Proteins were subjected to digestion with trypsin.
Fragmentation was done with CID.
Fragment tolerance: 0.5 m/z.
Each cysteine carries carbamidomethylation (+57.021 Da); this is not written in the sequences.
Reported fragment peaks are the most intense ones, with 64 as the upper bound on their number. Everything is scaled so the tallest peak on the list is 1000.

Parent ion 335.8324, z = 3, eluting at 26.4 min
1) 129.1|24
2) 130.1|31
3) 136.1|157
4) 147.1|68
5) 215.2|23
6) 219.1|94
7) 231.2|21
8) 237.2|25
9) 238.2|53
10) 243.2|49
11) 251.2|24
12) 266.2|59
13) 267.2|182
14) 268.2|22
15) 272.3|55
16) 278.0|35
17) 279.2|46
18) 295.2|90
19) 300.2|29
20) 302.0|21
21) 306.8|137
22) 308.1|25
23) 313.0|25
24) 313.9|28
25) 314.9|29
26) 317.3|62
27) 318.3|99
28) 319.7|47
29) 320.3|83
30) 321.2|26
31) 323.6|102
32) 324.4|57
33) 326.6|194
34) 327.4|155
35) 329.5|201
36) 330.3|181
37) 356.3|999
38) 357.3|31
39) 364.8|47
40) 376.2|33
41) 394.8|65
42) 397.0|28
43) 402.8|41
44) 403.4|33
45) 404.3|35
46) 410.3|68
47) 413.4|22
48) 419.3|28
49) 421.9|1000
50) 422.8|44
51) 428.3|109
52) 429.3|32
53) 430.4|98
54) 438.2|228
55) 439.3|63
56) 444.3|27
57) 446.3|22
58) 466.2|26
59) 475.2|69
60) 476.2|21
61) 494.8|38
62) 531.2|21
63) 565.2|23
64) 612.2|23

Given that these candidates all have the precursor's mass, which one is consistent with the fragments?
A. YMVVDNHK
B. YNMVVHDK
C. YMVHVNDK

The answer is YMVHVNDK, option C.

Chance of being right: 99%
Peaks accounted for: {"imm Y": 136.1, "y1+": 147.1, "a2+": 267.2, "b2+": 295.2, "y5++ or b5-H2O++": 306.8, "y6++": 356.3, "y7++": 421.9, "b7++": 430.4, "y4+": 475.2, "y4+ 13C": 476.2, "b4+": 531.2}